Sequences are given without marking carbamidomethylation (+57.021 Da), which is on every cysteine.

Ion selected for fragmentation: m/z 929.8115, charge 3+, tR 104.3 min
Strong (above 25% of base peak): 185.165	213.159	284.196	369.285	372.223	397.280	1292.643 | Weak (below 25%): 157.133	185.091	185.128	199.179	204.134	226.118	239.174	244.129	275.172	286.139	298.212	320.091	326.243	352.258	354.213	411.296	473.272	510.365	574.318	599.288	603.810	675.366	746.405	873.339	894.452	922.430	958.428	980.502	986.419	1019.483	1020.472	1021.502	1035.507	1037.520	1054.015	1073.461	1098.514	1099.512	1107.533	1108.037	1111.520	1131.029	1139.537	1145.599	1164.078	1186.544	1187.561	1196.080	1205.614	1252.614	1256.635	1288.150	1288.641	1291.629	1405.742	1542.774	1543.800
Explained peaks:
204.134 → y2 +GK
275.172 → y3 +A
372.223 → y4 +P
473.272 → y5 +T
574.318 → y6 +T
675.366 → y7 +T
746.405 → y8 +A
980.502 → y10 +SF
1037.520 → y11 +G
1205.614 → y13 +PA
1292.643 → y14 +S
1405.742 → y15 +I
1542.774 → y16 +H
1139.537 → y23^2
1196.080 → y24^2 +L
1252.614 → y25^2 +I
1288.150 → y26^2 +A
213.159 → b2 +VL
284.196 → b3 +A
397.280 → b4 +I
510.365 → b5 +L
1021.502 → b20^2
354.213 → y4-H2O
1107.533 → y23-CH4SO^2
1131.029 → y23-NH3^2
1164.078 → y24-CH4SO^2
1187.561 → y24-NH3^2
185.165 → a2
369.285 → a4
157.133 → internal LA-CO
185.091 → internal SP
185.128 → internal LA
226.118 → internal PAG
286.139 → internal LGD
298.212 → internal LAI
320.091 → internal GDM[+15.9949]
411.296 → internal LAIL
1108.037 → y23-CH4SO^2+i
1288.641 → y26^2+i
Putative peptide: VLAILGDM[+15.9949]VTTDHISPAGSFATTTPAGK - 0.99
Elemental formula: C122H199N31O41S | Monoisotopic mass: 2786.4160 Da | Error: -1.2 ppm | Bonds covered: 17 of 27 | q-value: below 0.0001 | Protein's organism: Ruegeria pomeroyi | Neutral mass: 2786.413 Da | Order taken from the database: V1-L2, G6-D12, P16-A17, S19-F20, G27-K28

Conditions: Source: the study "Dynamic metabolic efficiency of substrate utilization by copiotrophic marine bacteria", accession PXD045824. Organisms in this study: Alteromonas macleodii and Ruegeria pomeroyi DSS-3. Experimental condition: strain: DSS-3; material: cells; medium: acetate. Digestion protease: trypsin. Mass spectrometer: Orbitrap Fusion.